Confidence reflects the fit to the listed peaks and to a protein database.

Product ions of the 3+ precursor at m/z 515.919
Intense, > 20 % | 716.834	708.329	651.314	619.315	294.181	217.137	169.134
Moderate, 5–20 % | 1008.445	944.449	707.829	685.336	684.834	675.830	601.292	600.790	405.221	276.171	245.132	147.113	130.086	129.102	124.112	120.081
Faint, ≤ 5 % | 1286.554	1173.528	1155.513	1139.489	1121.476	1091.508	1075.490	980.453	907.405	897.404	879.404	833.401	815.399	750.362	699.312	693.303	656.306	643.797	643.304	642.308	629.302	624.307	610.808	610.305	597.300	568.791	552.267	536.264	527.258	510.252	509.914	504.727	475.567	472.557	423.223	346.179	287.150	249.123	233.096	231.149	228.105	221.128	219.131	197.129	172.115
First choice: IMTFRPTM[+15.9949]EEFK
Conf.: 99%
PTMs: oxidation on M8
Cleavages seen: 9 of 11
Protein: Lysine-specific demethylase 4B (KDM4B, O94953)
Position in protein: 15-26
Organism: Homo sapiens
Peaks accounted for: 120.081 = F immonium, 129.102 = y1-H2O, 130.086 = y1-NH3, 147.113 = y1, 217.137 = a2, 221.128 = internal-TF-CO, 233.096 = internal-MT, 245.132 = b2, 249.123 = internal-TF, 276.171 = y2-H2O, 294.181 = y2, 346.179 = b3, 423.223 = y3, 509.914 = parent-H2O^3+, 510.252 = parent-H2O^3+ 13C, 527.258 = y8^2+, 536.264 = internal-MTFR, 552.267 = y4, 568.791 = y9-CH4SO^2+, 600.790 = y9^2+, 601.292 = y9^2+ 13C, 619.315 = y10-CH4SO^2+, 642.308 = y10-H2O^2+, 651.314 = y10^2+, 684.834 = y11-CH4SO^2+, 685.336 = y11-CH4SO^2+ 13C, 707.829 = y11-H2O^2+, 708.329 = y11-H2O^2+ 13C, 716.834 = y11^2+, 833.401 = y7-CH4SO, 897.404 = y7

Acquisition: organism=Homo sapiens. Proteins were subjected to digestion with trypsin. The experiment used HCD for fragmentation.